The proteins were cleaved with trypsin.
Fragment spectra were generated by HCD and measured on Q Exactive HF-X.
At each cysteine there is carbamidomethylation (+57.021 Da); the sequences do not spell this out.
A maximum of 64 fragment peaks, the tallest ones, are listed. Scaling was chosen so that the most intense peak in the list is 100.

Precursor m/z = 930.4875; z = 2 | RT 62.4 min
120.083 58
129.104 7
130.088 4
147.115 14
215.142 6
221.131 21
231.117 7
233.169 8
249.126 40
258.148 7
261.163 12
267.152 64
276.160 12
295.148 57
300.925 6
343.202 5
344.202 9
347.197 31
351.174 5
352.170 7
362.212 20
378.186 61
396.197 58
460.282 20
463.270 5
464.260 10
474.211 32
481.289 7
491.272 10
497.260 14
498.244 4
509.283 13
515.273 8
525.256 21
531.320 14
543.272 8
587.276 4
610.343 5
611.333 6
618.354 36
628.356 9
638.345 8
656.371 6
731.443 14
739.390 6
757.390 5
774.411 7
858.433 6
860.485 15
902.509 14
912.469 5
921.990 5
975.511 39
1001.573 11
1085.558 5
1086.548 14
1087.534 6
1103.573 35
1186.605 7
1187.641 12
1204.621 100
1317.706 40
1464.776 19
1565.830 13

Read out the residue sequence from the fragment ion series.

Precursor m/z = 930.4875, charge = 2+, neutral mass = 1858.960 Da.

y series, read from the C-terminus, beginning at water plus a proton (19.018):
y1 147.115: +128.097 = K
y2 276.160: +129.045 = E
y3 347.197: +71.037 = A
y4 460.282: +113.085 = L/I
y5 531.320: +71.038 = A
y6 618.354: +87.034 = S
y7 731.443: +113.089 = L/I
y8 860.485: +129.042 = E
y9 975.511: +115.026 = D
y10 1103.573: +128.062 = Q
y11 1204.621: +101.048 = T
y12 1317.706: +113.085 = L/I
y13 1464.776: +147.070 = F
y14 1565.830: +101.054 = T
How far from the last y ion to MH+? 294.14 = tentatively F + F

b fragments, read from the N-terminus, starting with one proton (1.007):
b2 295.148: +294.141 = tentatively F + F
b3 396.197: +101.049 = T
b4 543.272: +147.075 = F

From these steps alone: {294.141}TFLTQDELSALAEK. Each L may be isoleucine.

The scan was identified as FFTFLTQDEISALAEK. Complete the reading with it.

FF accounts for the 294.141 gap (calc. 294.137).
Its calculated mass is 1858.935 Da, and the precursor gives 1858.960.

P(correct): 0.99
Assigned peaks:
y1	147.115
y2	276.160
y3	347.197
y4	460.282
y5	531.320
y6	618.354
y7	731.443
y8	860.485
y9	975.511
y10	1103.573
y11	1204.621
y12	1317.706
y13	1464.776
y14	1565.830
b2	295.148
b3	396.197
b4	543.272
y1-H2O	129.104
y1-NH3	130.088
y2-H2O	258.148
y10-H2O	1085.558
y10-NH3	1086.548
y11-H2O	1186.605
y14-H2O^2	774.411
b3-H2O	378.186
b4-H2O	525.256
b5-H2O	638.345
b6-H2O	739.390
a2	267.152
a4	515.273
internal LT	215.142
internal FT-CO	221.131
internal FT-H2O	231.117
internal FL-CO	233.169
internal FT	249.126
internal FL	261.163
internal LTQ	343.202
internal TFL-H2O	344.202
internal TFL	362.212
internal FTFL	509.283
immonium F	120.083